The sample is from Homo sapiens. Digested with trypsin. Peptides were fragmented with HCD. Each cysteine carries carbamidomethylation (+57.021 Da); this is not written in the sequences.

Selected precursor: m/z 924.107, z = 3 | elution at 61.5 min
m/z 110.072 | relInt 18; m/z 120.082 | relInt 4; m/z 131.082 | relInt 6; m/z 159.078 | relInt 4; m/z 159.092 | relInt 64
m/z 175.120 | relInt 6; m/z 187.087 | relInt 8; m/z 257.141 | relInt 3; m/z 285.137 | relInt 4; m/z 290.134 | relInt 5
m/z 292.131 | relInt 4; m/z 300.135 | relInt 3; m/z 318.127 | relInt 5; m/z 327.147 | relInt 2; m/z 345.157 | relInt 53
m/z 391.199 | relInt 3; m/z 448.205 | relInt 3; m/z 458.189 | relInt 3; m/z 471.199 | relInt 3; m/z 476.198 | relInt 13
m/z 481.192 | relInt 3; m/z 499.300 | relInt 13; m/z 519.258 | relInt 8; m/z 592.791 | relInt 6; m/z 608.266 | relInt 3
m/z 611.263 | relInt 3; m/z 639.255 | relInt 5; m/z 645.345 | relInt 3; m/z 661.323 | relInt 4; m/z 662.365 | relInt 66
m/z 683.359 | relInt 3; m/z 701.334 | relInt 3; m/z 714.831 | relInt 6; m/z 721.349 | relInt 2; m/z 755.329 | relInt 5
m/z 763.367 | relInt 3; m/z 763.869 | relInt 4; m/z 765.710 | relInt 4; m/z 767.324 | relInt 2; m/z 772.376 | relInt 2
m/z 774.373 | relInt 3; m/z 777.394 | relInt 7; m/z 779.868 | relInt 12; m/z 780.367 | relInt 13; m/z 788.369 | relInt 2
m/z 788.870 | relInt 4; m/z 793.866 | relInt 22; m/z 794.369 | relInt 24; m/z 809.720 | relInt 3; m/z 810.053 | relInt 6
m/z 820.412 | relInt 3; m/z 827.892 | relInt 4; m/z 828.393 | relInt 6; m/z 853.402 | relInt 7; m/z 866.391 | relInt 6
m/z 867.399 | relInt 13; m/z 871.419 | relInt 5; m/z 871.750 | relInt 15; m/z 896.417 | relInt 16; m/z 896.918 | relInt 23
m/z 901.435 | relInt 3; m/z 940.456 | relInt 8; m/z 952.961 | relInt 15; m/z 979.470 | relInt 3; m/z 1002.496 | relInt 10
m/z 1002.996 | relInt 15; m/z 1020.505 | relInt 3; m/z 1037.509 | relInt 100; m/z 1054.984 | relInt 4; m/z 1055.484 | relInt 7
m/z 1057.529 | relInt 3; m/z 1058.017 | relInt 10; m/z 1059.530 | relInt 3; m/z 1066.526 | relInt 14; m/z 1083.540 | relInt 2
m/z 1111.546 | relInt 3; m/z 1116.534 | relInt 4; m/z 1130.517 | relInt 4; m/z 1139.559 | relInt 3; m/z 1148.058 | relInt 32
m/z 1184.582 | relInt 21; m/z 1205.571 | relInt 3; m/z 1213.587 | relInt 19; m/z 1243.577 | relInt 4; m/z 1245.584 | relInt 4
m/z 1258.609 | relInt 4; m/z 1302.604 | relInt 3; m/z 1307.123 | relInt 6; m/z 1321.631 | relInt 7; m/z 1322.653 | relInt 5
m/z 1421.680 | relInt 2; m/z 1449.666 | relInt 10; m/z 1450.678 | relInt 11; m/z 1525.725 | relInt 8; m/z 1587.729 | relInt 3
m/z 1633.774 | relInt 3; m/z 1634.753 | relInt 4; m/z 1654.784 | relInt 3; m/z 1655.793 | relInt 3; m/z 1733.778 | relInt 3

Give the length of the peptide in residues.
22 residues long.

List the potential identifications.
SAWMYQVLHEGFHFPYDYPNLR
Chance of being right: 0.99

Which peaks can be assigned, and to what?
110.072: imm(H) | 120.082: imm(F) | 131.082: a2 | 159.078: b2 | 159.092: imm(W) | 175.120: y1 | 257.141: FH-CO internal | 285.137: FH internal | 290.134: WM-CO internal | 292.131: YQ internal | 318.127: WM internal | 327.147: b3-H2O | 345.157: b3 | 391.199: YQV internal | 448.205: a4 | 458.189: b4-H2O | 471.199: HEGF internal | 476.198: b4 | 481.192: WMY internal | 499.300: y4 | 519.258: y8++ | 592.791: y9++ | 611.263: a5 | 639.255: b5 | 645.345: y5-NH3 | 661.323: y10++ | 662.365: y5 | 763.367: y12++ | 763.869: y12++ isotope | 767.324: b6 | 777.394: y6 | 793.866: b13++ | 794.369: b13++ isotope | 827.892: y13++ | 828.393: y13++ isotope | 866.391: b7 | 867.399: b14++ | 871.419: y20+++ | 896.417: y14++ | 896.918: y14++ isotope | 940.456: y7 | 952.961: y15++ | 979.470: b8 | 1002.496: y16++ | 1002.996: y16++ isotope | 1037.509: y8 | 1054.984: b17++ | 1055.484: b17++ isotope | 1057.529: y17-H2O++ | 1058.017: y17-NH3++ | 1066.526: y17++ | 1116.534: b9 | 1148.058: y18++ | 1184.582: y9 | 1213.587: y19++ | 1245.584: b10 | 1302.604: b11 | 1321.631: y10 | 1421.680: a12 | 1449.666: b12 | 1450.678: y11-H2O | 1525.725: y12 | 1654.784: y13 | 1655.793: y13 isotope | 1733.778: b14